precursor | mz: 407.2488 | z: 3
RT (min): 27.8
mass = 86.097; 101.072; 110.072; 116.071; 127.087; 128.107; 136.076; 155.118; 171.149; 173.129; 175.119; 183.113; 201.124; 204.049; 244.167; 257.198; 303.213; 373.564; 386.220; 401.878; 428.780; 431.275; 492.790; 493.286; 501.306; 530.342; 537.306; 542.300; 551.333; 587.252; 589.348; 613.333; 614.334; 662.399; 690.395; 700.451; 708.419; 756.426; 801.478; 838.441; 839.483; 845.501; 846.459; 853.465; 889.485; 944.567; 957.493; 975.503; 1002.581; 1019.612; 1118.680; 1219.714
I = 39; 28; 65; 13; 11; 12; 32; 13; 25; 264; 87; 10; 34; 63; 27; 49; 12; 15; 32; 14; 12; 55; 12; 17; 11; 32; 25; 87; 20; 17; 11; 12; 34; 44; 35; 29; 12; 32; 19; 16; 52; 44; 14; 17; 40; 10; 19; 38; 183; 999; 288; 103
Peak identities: y8 1019.612; y9 1118.680; a2 173.129; y8-NH3 1002.581; y1 175.119; y3 431.275; a6 662.399; imm(L/I) 86.097; b6 690.395; b2 201.124; y4 530.342; imm(Y) 136.076; y6 700.451; imm(Q) 101.072; y9-NH3++ 551.333; y9+++ 373.564; y7++ 428.780; y2 303.213; b2-H2O 183.113
Peptide call: TVYRGLVQKR
Confidence: 0.99
Formula: C54H94N18O14 | Intensity explained: 70% | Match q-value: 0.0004 | Protein: Surfeit locus protein 2 (SURF2, Q15527) | Protein's organism: Homo sapiens | Residues whose order the peaks leave open: G5-L6

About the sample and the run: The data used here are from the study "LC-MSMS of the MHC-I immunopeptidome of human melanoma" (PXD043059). Organism: Homo sapiens. Digestion protocol: none (no protease). The instrument in this experiment was orbitrap.